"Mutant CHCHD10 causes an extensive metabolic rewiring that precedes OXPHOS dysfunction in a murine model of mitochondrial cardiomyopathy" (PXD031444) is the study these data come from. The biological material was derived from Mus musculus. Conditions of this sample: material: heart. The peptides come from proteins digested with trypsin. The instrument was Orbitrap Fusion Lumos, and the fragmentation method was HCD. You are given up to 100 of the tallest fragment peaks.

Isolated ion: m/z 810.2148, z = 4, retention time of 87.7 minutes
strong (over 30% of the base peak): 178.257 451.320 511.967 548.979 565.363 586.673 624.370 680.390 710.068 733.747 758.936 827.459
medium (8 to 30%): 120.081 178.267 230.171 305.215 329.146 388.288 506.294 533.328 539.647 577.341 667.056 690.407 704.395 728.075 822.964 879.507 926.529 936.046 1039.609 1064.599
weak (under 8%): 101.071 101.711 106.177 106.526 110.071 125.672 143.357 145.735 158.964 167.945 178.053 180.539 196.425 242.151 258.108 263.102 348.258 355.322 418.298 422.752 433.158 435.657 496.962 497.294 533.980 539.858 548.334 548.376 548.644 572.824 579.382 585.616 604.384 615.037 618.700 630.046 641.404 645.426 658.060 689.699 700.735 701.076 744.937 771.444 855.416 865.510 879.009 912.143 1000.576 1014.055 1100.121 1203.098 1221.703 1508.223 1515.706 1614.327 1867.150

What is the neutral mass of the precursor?
From (m/z − 1.00728) × 4 we get 3236.830 Da.

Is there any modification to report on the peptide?
Yes, report a TMTpro tag on the N-terminus, a TMTpro tag on K3 and a TMTpro tag on K20.

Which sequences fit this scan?
[TMTpro]-IDK[TMTpro]LEGDHQLIQEALVFDNK[TMTpro] [99%]

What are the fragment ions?
451.320 -> y1; 565.363 -> y2; 680.390 -> y3; 827.459 -> y4; 926.529 -> y5; 1039.609 -> y6; 418.298 -> b1; 533.328 -> b2; 539.858 -> b4 2+; 604.384 -> b5 2+; 690.407 -> b7 2+; 758.936 -> b8 2+; 506.294 -> b8 3+; 822.964 -> b9 2+; 548.979 -> b9 3+; 879.507 -> b10 2+; 586.673 -> b10 3+; 936.046 -> b11 2+; 624.370 -> b11 3+; 667.056 -> b12 3+; 1064.599 -> b13 2+; 710.068 -> b13 3+; 1100.121 -> b14 2+; 733.747 -> b14 3+; 771.444 -> b15 3+; 548.334 -> y2-NH3; 242.151 -> int(QL); 258.108 -> int(QE); 263.102 -> int(FD); 329.146 -> int(QEA); 101.071 -> Imm-Q; 110.071 -> Imm-H; 120.081 -> Imm-F; 305.215 -> tag ion